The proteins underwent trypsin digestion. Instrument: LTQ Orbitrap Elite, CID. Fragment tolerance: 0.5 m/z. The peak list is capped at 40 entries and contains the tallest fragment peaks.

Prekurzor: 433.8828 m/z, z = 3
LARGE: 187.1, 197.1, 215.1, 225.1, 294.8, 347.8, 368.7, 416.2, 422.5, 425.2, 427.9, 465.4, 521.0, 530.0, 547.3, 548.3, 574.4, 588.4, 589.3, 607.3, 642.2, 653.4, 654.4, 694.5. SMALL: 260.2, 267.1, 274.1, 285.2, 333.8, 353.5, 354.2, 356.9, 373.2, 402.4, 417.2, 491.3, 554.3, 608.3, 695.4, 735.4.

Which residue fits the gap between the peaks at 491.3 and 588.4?
Taking the difference yields 97.1, in agreement with proline (P), residue mass 97.1.

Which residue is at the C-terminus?
Residue: lysine (K).

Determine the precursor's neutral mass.
It is 1298.627 Da, since (m/z − 1.00728) × 3 gives that value.

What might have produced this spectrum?
QIEGHFPGASEK
Probability correct: 99%

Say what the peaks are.
465.4: y9 2+
588.4: y6
530.0: y10 2+
294.8: y6 2+
547.3: b5-H2O
589.3: y6 iso1
416.2: y4-H2O
225.1: b2-NH3
491.3: y5
356.9: b6 2+
735.4: y7

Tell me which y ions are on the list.
y5, y6, y7, y9 and y10.